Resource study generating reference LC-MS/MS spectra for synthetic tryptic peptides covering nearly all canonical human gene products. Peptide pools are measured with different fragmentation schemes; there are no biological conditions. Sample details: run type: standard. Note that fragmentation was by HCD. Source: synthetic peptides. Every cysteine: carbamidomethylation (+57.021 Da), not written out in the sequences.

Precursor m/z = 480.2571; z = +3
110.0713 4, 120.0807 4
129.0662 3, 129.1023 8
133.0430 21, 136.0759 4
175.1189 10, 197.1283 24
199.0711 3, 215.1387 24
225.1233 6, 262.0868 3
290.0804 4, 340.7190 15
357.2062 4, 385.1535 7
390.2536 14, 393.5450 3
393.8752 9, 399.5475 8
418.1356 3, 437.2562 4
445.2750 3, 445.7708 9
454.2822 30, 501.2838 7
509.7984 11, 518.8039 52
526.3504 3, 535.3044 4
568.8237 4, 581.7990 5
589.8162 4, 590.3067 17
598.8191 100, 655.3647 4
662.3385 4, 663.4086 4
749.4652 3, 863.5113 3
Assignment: ELCEQVHVRLR
ID confidence: near certain
Not ruled out: -
Mods: only the fixed ones | Formula: C60H103N21O18S | Calculated monoisotopic mass: 1437.7511 Da | Error: -1.1 ppm | Matched intensity: 78% | Bonds covered: 7 of 10 | Residues the ladder does not order: H7-L10
Peak assignments: [(110.07, "imm. H"), (133.04, "imm. C(cam)"), (175.12, "y1"), (215.14, "a2"), (225.12, "b2-H2O"), (262.09, "internal CE-CO"), (290.08, "internal CE"), (340.72, "y5^2+"), (385.15, "b3-H2O"), (390.25, "y6^2+"), (399.55, "y9^3+"), (418.14, "internal CEQ"), (445.77, "y7-NH3^2+"), (454.28, "y7^2+"), (509.80, "y8-H2O^2+"), (518.80, "y8^2+"), (526.35, "y4-NH3"), (589.82, "y9-H2O^2+"), (590.31, "y9-NH3^2+"), (598.82, "y9^2+"), (655.36, "y10^2+"), (663.41, "y5-NH3")]